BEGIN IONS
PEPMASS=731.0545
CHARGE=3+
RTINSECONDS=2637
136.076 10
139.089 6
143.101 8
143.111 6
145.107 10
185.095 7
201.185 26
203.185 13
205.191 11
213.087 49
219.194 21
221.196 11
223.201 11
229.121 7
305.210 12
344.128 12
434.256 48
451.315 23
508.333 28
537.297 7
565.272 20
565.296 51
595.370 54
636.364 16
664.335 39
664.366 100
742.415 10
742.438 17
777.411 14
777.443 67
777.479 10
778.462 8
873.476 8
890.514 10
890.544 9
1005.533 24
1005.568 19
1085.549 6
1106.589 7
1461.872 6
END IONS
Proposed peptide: [+304.2054]-EMVIIDTPDMFSGK[+304.2054]
Posterior probability: 0.99
Mass error: -5.0 ppm | Share of listed intensity explained: 65% | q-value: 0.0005 | From protein: AIG1-type G domain-containing protein (GIMAP2, A0ABI8AAZ1) | Organism: Felis catus | Neutral mass: 2190.142 Da | Order not fixed by the main ion series: P8-D9
Marked peaks: 213.087 internal PD | 305.210 tag ion | 344.128 internal PDM | 434.256 b1 | 451.315 y1 | 508.333 y2 | 537.297 a2 | 565.296 b2 | 595.370 y3 | 636.364 a3 | 664.366 b3 | 742.438 y4 | 777.443 b4 | 873.476 y5 | 890.544 b5 | 1005.568 b6 | 1085.549 y7 | 1106.589 b7

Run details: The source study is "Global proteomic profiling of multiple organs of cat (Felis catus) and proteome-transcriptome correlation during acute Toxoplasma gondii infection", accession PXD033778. The analysed material came from Felis catus. Sample conditions: time: 7 days post-infection. Proteins were cut into peptides with trypsin. The mass spectrometer used for acquisition was TripleTOF 5600.